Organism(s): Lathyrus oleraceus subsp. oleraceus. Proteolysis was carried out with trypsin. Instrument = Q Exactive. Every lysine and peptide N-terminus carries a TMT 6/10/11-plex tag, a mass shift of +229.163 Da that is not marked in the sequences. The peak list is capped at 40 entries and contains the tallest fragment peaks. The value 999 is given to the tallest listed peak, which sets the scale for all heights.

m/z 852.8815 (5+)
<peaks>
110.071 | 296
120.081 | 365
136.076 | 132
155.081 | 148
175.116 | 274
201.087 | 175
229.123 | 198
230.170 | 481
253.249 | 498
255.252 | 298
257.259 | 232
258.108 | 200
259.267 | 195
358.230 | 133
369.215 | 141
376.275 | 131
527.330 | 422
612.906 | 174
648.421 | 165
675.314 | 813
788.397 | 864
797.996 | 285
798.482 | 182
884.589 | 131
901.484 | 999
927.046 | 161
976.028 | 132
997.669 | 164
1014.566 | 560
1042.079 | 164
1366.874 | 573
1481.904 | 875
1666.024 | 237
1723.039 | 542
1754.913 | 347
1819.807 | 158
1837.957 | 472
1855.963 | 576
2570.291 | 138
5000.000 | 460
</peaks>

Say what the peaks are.
175.116 [y1], 527.330 [y5], 884.589 [y6], 997.669 [y7], 612.906 [y9^2], 648.421 [y10^2], 1366.874 [y11], 1481.904 [y12], 797.996 [y13^2], 1666.024 [y14], 1723.039 [y15], 358.230 [b1], 675.314 [b4], 788.397 [b5], 901.484 [b6], 1014.566 [b7], 1754.913 [b13], 1855.963 [b14], 1837.957 [b14-H2O], 976.028 [b15-H2O^2], 201.087 [int(AE)], 258.108 [int(AEG)], 110.071 [imm. H], 120.081 [imm. F], 230.170 [whole tag]

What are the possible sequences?
QSDDIILFIDEVHTLIGAGAAEGAIDAANILKPALAR
Confidence: 0.99

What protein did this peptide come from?
Chaperone protein ClpC, chloroplastic (P35100, Pisum sativum), residues 362 to 398; the same sequence is also encoded elsewhere (other genes: 2).

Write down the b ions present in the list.
b1, b4, b5, b6, b7, b13 and b14.

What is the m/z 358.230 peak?
The identity of the m/z 358.230 peak is b1: the first residue (Q), charge 1+.

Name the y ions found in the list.
y1, y5, y6, y7, y9, y10, y11, y12, y13, y14 and y15.